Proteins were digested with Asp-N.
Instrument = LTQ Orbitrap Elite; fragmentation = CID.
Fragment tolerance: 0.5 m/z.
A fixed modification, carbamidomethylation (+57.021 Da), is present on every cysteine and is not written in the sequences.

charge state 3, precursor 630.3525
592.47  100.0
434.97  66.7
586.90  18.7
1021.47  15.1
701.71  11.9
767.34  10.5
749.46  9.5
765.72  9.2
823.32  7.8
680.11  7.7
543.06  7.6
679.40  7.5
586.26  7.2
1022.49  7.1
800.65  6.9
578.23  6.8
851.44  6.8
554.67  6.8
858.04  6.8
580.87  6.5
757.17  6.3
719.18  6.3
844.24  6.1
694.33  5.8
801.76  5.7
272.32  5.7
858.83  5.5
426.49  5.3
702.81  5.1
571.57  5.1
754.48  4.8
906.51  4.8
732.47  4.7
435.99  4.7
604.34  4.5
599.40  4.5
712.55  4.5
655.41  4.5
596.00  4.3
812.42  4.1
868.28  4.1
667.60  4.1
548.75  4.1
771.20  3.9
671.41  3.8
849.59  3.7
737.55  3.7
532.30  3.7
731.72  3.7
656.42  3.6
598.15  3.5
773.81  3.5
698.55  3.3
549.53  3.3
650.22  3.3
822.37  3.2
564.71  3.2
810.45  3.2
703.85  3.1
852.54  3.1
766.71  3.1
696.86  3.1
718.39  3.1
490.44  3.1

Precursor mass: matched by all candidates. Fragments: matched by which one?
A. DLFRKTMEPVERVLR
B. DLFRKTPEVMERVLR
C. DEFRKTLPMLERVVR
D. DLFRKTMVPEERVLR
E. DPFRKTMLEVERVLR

Chosen: A (DLFRKTMEPVERVLR).

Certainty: 99%
Interpreted peaks:
592.47 → y14^3
434.97 → y7^2
1021.47 → b8
1022.49 → b8 iso1
532.30 → b4